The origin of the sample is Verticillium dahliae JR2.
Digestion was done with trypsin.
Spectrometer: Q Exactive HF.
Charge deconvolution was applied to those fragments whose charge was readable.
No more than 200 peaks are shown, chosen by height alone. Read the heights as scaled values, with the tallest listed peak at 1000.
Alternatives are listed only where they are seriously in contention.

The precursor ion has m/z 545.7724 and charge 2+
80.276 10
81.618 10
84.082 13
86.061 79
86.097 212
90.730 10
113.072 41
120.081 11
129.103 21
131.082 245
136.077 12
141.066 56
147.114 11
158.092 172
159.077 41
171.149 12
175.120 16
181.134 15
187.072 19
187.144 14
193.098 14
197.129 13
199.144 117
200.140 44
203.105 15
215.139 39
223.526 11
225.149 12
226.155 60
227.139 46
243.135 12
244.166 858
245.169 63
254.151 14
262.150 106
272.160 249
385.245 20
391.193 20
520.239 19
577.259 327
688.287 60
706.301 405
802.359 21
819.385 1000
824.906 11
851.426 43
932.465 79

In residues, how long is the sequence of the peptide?
Number of residues: 9.

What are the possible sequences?
  [+57.0215]-TLLEGEESR [85%]

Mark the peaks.
86.10 immonium L/I | 131.08 a1 | 158.09 y1-NH3 | 159.08 b1 | 175.12 y1 | 187.07 internal EG | 215.14 internal LE-CO | 243.14 internal LE | 244.17 a2 | 245.17 a2 isotope | 254.15 b2-H2O | 262.15 y2 | 272.16 b2 | 385.25 b3 | 391.19 y3 | 520.24 y4 | 577.26 y5 | 688.29 y6-H2O | 706.30 y6 | 802.36 y7-NH3 | 819.39 y7 | 932.47 y8